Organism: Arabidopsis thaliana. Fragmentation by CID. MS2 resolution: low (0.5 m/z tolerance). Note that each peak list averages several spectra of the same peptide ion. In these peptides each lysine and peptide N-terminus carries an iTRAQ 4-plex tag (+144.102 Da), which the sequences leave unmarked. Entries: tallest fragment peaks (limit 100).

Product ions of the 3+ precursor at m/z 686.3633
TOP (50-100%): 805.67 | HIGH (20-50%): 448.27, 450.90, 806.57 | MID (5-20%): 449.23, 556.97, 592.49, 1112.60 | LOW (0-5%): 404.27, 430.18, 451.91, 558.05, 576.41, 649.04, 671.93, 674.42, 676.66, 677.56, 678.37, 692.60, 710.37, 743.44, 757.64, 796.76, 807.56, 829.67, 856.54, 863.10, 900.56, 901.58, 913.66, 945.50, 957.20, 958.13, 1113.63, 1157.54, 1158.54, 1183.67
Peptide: STDPESIAPDAPRPTSK 99%
Modified residues: only the fixed ones
Chemical formula: C82[13C]6H145N23[15N]2O31
Calculated monoisotopic mass: 2056.0680 Da
Protein match: Magnesium-chelatase subunit ChlD, chloroplastic (CHLD, Q9SJE1)
Taxon: Arabidopsis thaliana
Residues the ladder does not order: T2-D3, P4-E5, S6-I7, P9-D10, A11-K17
Peaks accounted for:
900.56  y7
450.90  y7^2
1112.60  y9
556.97  y9^2
1183.67  y10
592.49  y10^2
692.60  y12^2
805.67  y14^2
913.66  y16^2
448.27  b3
674.42  b5
945.50  b8
1157.54  b10
449.23  b3 M+1
901.58  y7 M+1
1113.63  y9 M+1
1158.54  b10 M+1